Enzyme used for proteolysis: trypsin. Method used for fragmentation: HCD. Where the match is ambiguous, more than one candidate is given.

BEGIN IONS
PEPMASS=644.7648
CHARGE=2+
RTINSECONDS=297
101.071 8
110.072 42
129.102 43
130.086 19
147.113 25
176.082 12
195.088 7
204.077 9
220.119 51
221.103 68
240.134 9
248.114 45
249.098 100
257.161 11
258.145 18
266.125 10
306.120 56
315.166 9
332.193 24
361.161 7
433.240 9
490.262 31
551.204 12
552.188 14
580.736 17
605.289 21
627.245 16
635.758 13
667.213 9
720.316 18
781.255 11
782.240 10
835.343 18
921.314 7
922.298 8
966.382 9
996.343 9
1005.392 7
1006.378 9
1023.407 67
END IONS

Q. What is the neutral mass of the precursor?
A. 1287.515 Da = 2 × (m/z − 1.00728).

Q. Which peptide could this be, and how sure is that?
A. {"QHGMDDDGTGQK": "very strong, 99%"}

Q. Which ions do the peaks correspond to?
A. a1 at 101.071, imm H at 110.072, y1-H2O at 129.102, y1-NH3 at 130.086, y1 at 147.113, internal HG at 195.088, b2-H2O at 248.114, b2-NH3 at 249.098, y2-H2O at 257.161, y2-NH3 at 258.145, b2 at 266.125, b3-NH3 at 306.120, y3-NH3 at 315.166, y3 at 332.193, y4 at 433.240, y5 at 490.262, b5-H2O at 551.204, b5-NH3 at 552.188, y11 2+ at 580.736, y6 at 605.289, precursor-H2O 2+ at 635.758, b6-NH3 at 667.213, y7 at 720.316, b7-H2O at 781.255, b7-NH3 at 782.240, y8 at 835.343, y9 at 966.382, b10-H2O at 996.343, y10-H2O at 1005.392, y10-NH3 at 1006.378, y10 at 1023.407